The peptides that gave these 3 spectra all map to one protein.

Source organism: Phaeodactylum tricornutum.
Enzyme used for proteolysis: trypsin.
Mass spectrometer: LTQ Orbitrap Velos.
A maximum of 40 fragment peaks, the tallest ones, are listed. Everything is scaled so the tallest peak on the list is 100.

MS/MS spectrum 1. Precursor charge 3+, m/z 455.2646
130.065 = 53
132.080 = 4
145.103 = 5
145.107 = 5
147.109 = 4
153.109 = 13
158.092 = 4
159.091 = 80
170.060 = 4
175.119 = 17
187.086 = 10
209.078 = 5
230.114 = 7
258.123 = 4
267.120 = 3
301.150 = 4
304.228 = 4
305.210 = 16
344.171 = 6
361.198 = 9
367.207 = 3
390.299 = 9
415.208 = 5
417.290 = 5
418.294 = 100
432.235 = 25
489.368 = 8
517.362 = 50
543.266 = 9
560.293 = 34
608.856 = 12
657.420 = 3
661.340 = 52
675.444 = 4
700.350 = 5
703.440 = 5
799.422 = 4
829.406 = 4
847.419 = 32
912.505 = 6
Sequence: [+304.2054]-LVWTQAWR (prob. 99%)
Assignments: y1-NH3 at 158.092 | immonium W at 159.091 | y1 at 175.119 | internal TQ at 230.114 | internal AW at 258.123 | internal TQA at 301.150 | tag ion at 305.210 | y2-NH3 at 344.171 | y2 at 361.198 | a1 at 390.299 | y3-NH3 at 415.208 | b1 at 418.294 | y3 at 432.235 | a2 at 489.368 | b2 at 517.362 | y4-NH3 at 543.266 | y4 at 560.293 | y5 at 661.340 | a3 at 675.444 | b3 at 703.440 | y6-H2O at 829.406 | y6 at 847.419

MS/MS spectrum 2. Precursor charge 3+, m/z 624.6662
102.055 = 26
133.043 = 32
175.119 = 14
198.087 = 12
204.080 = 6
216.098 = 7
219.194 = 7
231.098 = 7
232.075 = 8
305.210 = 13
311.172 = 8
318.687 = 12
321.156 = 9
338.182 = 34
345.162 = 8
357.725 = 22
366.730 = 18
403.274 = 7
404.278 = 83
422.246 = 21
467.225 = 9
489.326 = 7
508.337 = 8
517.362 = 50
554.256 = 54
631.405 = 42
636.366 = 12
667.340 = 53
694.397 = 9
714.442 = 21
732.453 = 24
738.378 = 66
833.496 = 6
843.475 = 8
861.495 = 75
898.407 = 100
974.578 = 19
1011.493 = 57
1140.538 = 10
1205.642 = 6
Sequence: [+304.2054]-VINTELC[+57.0215]ALSEYR (prob. 99%)
Assignments: immonium E at 102.055 | immonium C(cam) at 133.043 | y1 at 175.119 | internal NT-H2O at 198.087 | internal C[+57.0215]A-CO at 204.080 | internal NT at 216.098 | internal TE at 231.098 | internal C[+57.0215]A at 232.075 | tag ion at 305.210 | y2-NH3 at 321.156 | y2 at 338.182 | b1 at 404.278 | y3 at 467.225 | b2 at 517.362 | y4 at 554.256 | b3 at 631.405 | y5 at 667.340 | b4-H2O at 714.442 | b4 at 732.453 | y6 at 738.378 | a5 at 833.496 | b5-H2O at 843.475 | b5 at 861.495 | y7 at 898.407 | b6 at 974.578 | y8 at 1011.493 | y9 at 1140.538 | b8 at 1205.642

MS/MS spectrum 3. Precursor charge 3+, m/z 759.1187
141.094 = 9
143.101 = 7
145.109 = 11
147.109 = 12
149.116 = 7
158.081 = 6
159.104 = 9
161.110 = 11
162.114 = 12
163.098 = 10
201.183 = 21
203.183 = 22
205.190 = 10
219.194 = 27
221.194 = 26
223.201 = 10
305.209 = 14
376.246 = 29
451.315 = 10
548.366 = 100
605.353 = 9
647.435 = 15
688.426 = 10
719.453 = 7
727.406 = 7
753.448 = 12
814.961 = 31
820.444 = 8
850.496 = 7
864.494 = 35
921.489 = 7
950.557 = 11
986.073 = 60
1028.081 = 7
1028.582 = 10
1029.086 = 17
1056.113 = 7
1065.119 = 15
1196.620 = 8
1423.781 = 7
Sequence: [+304.2054]-ATQSQTFQK[+304.2054]VPK[+304.2054] (prob. 99%)
Assignments: tag ion at 305.209 | b1 at 376.246 | y1 at 451.315 | y2 at 548.366 | b3 at 605.353 | y3 at 647.435 | y7-H2O++ at 719.453 | prec-NH3+++ at 753.448 | b9++ at 814.961 | b5 at 820.444 | b10++ at 864.494 | b6 at 921.489 | y11++ at 950.557 | b8 at 1196.620

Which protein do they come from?
Large ribosomal subunit protein eL24-related N-terminal domain-containing protein (PHATRDRAFT_19152, B7FUP5).

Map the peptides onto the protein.
VINTELCALSEYR (2-14), LVWTQAWR (51-58), ATQSQTFQKVPK (133-144).

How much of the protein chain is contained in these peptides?
33/157 residues (21%).